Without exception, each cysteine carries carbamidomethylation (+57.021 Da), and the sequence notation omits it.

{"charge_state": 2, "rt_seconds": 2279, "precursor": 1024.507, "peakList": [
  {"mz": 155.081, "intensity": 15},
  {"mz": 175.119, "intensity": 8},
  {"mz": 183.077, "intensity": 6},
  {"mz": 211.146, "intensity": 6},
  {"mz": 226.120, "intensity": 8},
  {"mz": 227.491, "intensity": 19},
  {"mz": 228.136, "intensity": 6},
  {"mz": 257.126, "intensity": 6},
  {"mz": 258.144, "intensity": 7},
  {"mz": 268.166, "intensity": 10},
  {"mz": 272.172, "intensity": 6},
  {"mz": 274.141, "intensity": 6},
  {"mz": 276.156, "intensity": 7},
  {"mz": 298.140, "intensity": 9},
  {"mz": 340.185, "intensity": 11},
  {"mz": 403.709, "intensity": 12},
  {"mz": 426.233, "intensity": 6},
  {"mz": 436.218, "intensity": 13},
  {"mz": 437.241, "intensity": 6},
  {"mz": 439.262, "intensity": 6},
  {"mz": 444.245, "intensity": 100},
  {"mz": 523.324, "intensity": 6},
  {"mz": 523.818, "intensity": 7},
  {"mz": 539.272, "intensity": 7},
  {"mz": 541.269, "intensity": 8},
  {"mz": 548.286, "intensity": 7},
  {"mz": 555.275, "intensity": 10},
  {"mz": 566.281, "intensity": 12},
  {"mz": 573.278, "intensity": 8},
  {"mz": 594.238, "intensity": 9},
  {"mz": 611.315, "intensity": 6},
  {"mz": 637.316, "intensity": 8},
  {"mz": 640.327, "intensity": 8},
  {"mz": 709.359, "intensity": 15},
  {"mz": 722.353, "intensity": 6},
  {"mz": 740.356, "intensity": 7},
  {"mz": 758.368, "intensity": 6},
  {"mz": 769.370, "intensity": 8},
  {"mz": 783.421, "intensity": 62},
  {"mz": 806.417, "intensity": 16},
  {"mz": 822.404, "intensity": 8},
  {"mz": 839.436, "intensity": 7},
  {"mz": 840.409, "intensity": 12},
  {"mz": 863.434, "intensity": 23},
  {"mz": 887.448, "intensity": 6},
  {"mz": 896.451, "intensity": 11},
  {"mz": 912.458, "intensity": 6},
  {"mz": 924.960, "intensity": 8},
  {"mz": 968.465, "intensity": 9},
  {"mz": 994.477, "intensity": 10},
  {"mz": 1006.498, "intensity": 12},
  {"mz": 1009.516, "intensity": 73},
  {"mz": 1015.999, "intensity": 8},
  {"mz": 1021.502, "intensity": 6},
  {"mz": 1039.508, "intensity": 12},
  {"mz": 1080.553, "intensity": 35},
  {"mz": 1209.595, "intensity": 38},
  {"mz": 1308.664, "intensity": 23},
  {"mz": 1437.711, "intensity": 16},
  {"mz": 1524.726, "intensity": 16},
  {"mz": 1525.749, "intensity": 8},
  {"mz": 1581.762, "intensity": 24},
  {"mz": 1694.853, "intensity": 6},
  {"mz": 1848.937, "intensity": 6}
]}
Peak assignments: 276.156: y2, 444.245: y4, 573.278: y5, 783.421: y7, 912.458: y8, 1009.516: y9, 1080.553: y10, 1209.595: y11, 1308.664: y12, 1437.711: y13, 1524.726: y14, 1581.762: y15, 1694.853: y16, 896.451: y17++, 1848.937: y18, 924.960: y18++, 257.126: b3, 611.315: b7, 740.356: b8, 839.436: b9, 968.465: b10, 1039.508: b11, 258.144: y2-H2O, 426.233: y4-H2O, 555.275: y5-H2O, 887.448: y17-H2O++, 183.077: b2-NH3, 722.353: b8-H2O, 822.404: b9-NH3, 1021.502: b11-H2O, 1015.999: parent-NH3++, 155.081: internal GP, 211.146: internal PL, 268.166: internal GPL, 298.140: internal EAP, 340.185: internal EPL, 437.241: internal PEPL, 566.281: internal PEPLE, 637.316: internal PLEPAE
What it could be: {"AQGPLGSEVEAPEPLEPAEK": "99%"}
PTMs: none; Chemical formula: C89H142N22O33; Monoisotopic mass: 2047.0110 Da; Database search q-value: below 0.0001; Taxon: Bos taurus; Observed mass: 2046.999 Da; Order not fixed by the main ion series: A1-Q2, P14-L15, P17-A18, E19-K20

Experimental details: Sample: Bos taurus. Recorded for this sample: strain: Holstein; material: rumen epithelium. The digesting enzyme was trypsin. Mass spectrometer Q Exactive HF, fragmentation HCD.